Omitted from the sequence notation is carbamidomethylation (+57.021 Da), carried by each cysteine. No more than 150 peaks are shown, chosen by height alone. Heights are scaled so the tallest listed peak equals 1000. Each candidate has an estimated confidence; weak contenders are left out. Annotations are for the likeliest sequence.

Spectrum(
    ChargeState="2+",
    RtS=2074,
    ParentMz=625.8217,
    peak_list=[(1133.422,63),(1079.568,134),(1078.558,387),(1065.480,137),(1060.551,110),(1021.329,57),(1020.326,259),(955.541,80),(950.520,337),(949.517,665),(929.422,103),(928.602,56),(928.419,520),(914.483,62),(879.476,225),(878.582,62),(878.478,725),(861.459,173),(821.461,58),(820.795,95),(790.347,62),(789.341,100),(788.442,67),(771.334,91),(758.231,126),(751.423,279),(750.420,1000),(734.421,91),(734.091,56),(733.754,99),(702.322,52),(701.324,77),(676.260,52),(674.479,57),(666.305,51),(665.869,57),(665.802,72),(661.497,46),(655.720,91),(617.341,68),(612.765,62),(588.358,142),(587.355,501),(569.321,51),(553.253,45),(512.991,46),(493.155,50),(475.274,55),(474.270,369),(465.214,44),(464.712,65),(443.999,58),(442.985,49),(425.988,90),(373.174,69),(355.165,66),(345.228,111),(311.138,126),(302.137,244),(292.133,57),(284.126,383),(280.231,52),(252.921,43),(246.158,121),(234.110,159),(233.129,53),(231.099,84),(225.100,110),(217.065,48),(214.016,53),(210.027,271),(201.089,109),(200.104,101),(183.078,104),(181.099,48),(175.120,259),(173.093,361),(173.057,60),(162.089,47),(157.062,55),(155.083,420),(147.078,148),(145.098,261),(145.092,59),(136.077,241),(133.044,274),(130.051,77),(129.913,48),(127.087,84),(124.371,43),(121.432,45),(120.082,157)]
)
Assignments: 175.120 is y1; 246.158 is y2; 345.228 is y3; 474.270 is y4; 587.355 is y5; 750.420 is y6; 878.478 is y7; 949.517 is y8; 1078.558 is y9; 173.093 is b2; 302.137 is b3; 373.174 is b4; 861.459 is y7-NH3; 1060.551 is y9-H2O; 155.083 is b2-H2O; 284.126 is b3-H2O; 355.165 is b4-H2O; 145.098 is a2; 183.078 is int. EA-H2O; 200.104 is int. AQ; 201.089 is int. EA; 231.099 is int. TE; 292.133 is int. QY; 136.077 is imm Y; 475.274 is y4 isotope; 588.358 is y5 isotope; 751.423 is y6 isotope; 879.476 is y7 isotope; 950.520 is y8 isotope; 1079.568 is y9 isotope
Matches: {"ATEAQYLEVAR": "confident"}
Modifications: none
Calculated mass: 1249.6303 Da
Precursor error: -1.1 ppm
Share of listed intensity explained: 60%
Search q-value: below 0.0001
Protein's organism: Trichoplusia ni
Precursor neutral mass: 1249.629 Da
Order not fixed by the main ion series: A1-T2

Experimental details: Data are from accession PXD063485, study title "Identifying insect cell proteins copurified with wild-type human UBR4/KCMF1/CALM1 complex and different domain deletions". The sample analysed here came from Trichoplusia ni. Sample conditions: strain: High Five cells; material: purified recombinant human UBR4/KCMF1/CALM1 complex with copurified insect proteins; extract: HisTrap affinity and size-exclusion purification. The digesting enzyme was trypsin. Fragmentation was carried out by HCD, with Orbitrap Exploris 480 as the instrument.